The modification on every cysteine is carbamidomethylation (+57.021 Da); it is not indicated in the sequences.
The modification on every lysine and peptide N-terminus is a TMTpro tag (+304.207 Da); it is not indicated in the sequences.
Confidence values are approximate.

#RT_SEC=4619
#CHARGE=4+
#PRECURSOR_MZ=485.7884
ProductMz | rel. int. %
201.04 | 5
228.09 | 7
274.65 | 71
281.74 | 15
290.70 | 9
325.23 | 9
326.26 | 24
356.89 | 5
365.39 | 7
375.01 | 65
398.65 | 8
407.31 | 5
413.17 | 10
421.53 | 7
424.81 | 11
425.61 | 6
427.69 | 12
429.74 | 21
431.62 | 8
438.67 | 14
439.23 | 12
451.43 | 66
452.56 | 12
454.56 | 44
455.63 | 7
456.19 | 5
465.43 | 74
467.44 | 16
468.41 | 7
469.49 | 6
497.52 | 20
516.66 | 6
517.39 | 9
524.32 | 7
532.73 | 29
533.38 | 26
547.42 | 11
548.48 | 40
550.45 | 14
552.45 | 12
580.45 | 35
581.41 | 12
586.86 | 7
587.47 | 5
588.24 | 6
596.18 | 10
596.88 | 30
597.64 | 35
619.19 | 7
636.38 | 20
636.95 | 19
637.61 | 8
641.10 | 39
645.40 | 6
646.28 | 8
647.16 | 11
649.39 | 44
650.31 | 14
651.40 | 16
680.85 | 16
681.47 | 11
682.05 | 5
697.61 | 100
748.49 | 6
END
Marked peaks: 451.43 = y1+ +K; 580.45 = y2+ +E; 651.40 = y3+ +A; 326.26 = y3++; 596.88 = y9++; 550.45 = b3+ +TSG; 649.39 = b4+ +V; 748.49 = b5+ +V; 467.44 = b7++ +QG; 552.45 = b9++ +VA; 596.18 = b10++ +S; 645.40 = b11++ +V; 680.85 = b12++ +A; 465.43 = a2+; 452.56 = y1+ M+1; 581.41 = y2+ M+1; 650.31 = b4+ M+1
Assignment: TSGVVQGVASVAEK
Confidence in the match: 99%
Modifications: only the fixed ones
Elemental formula: C72[13C]14H148N18[15N]4O27
Monoisotopic mass: 1939.1235 Da
Matched intensity: 33%
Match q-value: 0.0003
From protein: Beta-synuclein (Sncb, Q91ZZ3)
Position in protein: 44-57
Organism: Mus musculus
Neutral mass: 1939.124 Da
Order not fixed by the main ion series: T1-G3, Q6-G7, V8-A9

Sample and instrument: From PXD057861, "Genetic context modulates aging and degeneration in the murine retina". The sample originates from Mus musculus. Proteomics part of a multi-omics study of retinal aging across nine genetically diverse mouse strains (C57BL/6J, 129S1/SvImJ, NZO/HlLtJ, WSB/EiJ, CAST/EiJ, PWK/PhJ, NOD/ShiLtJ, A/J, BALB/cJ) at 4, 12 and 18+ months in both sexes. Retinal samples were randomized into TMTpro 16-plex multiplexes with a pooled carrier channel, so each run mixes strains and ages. Conditions of this sample: material: retina; mixed conditions: nine mouse strains at 4, 12 and 18 months, both sexes, plus pooled carrier channel. Proteins were digested with trypsin. Acquired on Orbitrap Eclipse with CID. Fragment m/z values are accurate only to about 0.5.